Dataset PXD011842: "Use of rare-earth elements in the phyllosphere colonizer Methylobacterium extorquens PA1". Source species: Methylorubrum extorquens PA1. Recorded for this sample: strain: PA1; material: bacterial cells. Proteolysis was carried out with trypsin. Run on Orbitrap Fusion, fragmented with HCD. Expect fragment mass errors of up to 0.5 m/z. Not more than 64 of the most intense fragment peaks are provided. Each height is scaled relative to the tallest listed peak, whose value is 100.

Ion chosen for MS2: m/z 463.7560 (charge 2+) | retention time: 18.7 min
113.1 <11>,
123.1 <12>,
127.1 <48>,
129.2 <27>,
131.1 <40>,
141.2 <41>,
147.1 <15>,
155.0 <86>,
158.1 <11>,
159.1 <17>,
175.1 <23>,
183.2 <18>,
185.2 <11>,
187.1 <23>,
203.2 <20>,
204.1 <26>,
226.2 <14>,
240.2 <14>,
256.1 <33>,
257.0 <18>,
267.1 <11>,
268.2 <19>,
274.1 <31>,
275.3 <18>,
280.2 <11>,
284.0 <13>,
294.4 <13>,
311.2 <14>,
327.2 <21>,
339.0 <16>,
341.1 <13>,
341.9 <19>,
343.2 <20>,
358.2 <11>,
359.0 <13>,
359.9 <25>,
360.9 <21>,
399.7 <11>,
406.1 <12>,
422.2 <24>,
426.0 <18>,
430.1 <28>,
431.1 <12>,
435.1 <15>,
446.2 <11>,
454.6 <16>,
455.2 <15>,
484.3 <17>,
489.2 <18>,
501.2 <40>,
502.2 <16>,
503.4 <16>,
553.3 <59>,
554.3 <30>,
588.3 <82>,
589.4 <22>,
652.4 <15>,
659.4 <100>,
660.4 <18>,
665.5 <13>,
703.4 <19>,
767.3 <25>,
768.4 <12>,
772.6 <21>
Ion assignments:
659.4 y6
155.0 b2
588.3 y5
127.1 a2
501.2 y4
175.1 y1
589.4 y5 M+1
772.6 y7
268.2 b3
660.4 y6 M+1
502.2 y4 M+1
240.2 a3
158.1 y1-NH3
Suggested sequence: GPLASPQTR, 99%
Modifications: none | Calculated monoisotopic mass: 925.4981 Da | Error: -0.7 ppm | Intensity explained: 34% | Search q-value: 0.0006 | Neutral mass: 925.497 Da | Residues the ladder does not order: G1-P2, P6-T8